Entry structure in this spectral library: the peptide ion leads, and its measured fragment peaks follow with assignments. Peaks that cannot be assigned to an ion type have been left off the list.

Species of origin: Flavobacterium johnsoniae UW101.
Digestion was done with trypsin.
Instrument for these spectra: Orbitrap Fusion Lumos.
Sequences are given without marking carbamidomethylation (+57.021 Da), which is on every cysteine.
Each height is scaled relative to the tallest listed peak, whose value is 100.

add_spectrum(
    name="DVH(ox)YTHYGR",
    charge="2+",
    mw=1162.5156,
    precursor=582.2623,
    peaks={796.37: (100, "y6"), 475.22: (74, "y7++"), 633.31: (65, "y5"), 368.15: (45, "b3"), 532.26: (22, "y4"), 289.13: (19, "internal H(ox)Y-CO"), 187.11: (19, "a2"), 950.42: (18, "y7 13C"), 949.42: (17, "y7"), 350.14: (17, "b3-H2O"), 395.20: (15, "y3"), 317.12: (12, "internal H(ox)Y"), 524.75: (12, "y8++"), 466.21: (12, "y7-H2O++"), 232.14: (9, "y2"), 175.12: (8, "y1"), 253.13: (8, "internal VH(ox)"), 778.36: (8, "y6-H2O"), 573.75: (4, "prec-NH3++"), 110.07: (4, "H immonium")}
)
Match confidence: 0.90

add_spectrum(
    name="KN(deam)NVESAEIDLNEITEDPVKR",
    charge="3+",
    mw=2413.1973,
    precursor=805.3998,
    peaks={499.33: (100, "y4"), 844.45: (55, "y7"), 1101.50: (38, "b10"), 873.39: (28, "b8"), 957.53: (23, "y8"), 175.12: (20, "y1"), 1200.61: (15, "y10"), 614.36: (13, "y5"), 1086.57: (13, "y9"), 743.40: (12, "y6"), 986.47: (11, "b9"), 744.35: (10, "b7"), 229.12: (9, "internal VE"), 586.28: (8, "b5"), 482.31: (7, "y4-NH3"), 244.09: (7, "internal NE"), 1214.58: (7, "b11"), 201.12: (6, "internal VE-CO"), 230.08: (5, "internal N(deam)N"), 1084.48: (5, "b10-NH3"), 673.31: (5, "b6"), 457.24: (5, "b4"), 215.14: (5, "internal IT"), 226.08: (5, "internal NE-H2O"), 551.25: (4, "b10++"), 1068.56: (4, "y9-H2O"), 1457.66: (4, "b13"), 1083.49: (4, "b10-H2O"), 288.12: (4, "internal ESA"), 1429.72: (4, "y12 13C"), 197.13: (4, "internal PV"), 729.84: (4, "b13++ 13C"), 1183.59: (4, "y10-NH3"), 226.12: (4, "b2-H2O"), 244.13: (4, "b2"), 827.42: (3, "y7-NH3"), 250.17: (3, "y4++"), 228.13: (3, "internal LN"), 286.19: (3, "y2-NH3"), 303.21: (3, "y2"), 357.17: (3, "internal LNE"), 856.36: (3, "b8-NH3"), 201.09: (3, "internal AE"), 729.34: (3, "b13++"), 1313.69: (3, "y11"), 1428.72: (3, "y12"), 855.38: (3, "b8-H2O"), 655.30: (3, "b6-H2O"), 422.73: (3, "y7++"), 343.16: (3, "internal NVE"), 346.12: (3, "internal TED"), 440.21: (2, "b4-NH3"), 458.19: (2, "internal N(deam)NVE"), 1329.62: (2, "b12 13C"), 325.22: (2, "internal PVK"), 329.14: (2, "internal N(deam)NV"), 437.20: (2, "b8++"), 1541.81: (2, "y13"), 472.20: (2, "internal DLNE"), 1328.62: (2, "b12"), 568.27: (2, "b5-H2O")}
)
Match confidence: 0.90
Not ruled out: KNN(deam)VESAEIDLNEITEDPVKR, probability 0.05

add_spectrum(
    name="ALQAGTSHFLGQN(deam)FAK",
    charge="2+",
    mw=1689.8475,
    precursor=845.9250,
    peaks={365.22: (100, "y3"), 157.13: (85, "a2"), 218.15: (78, "y2"), 665.32: (73, "y6"), 480.24: (71, "y4"), 147.11: (64, "y1"), 313.19: (62, "b3"), 925.47: (57, "y8"), 778.40: (54, "y7"), 185.13: (53, "b2"), 1307.63: (45, "y12"), 913.45: (39, "b9"), 1378.66: (37, "y13"), 1062.52: (31, "y9"), 1149.56: (26, "y10"), 242.15: (25, "internal LQ"), 766.38: (22, "b8"), 745.36: (22, "y14-NH3++"), 200.10: (21, "internal QA"), 885.45: (19, "a9"), 1026.53: (19, "b10"), 1326.63: (18, "b13"), 235.11: (18, "internal N(deam)F-CO"), 748.37: (17, "b8-H2O"), 285.13: (16, "internal HF"), 372.16: (15, "internal SHF"), 1211.61: (15, "b12"), 738.39: (15, "a8"), 200.14: (14, "y2-H2O"), 263.10: (13, "internal N(deam)F"), 1250.60: (13, "y11"), 1083.55: (13, "b11"), 591.28: (12, "y5-NH3"), 383.16: (10, "internal GTSH"), 608.30: (10, "y5"), 384.22: (10, "b4"), 1290.62: (10, "y12-H2O 13C"), 225.10: (10, "internal SH"), 172.11: (10, "internal QA-CO"), 1289.61: (9, "y12-H2O")}
)
Match confidence: 0.99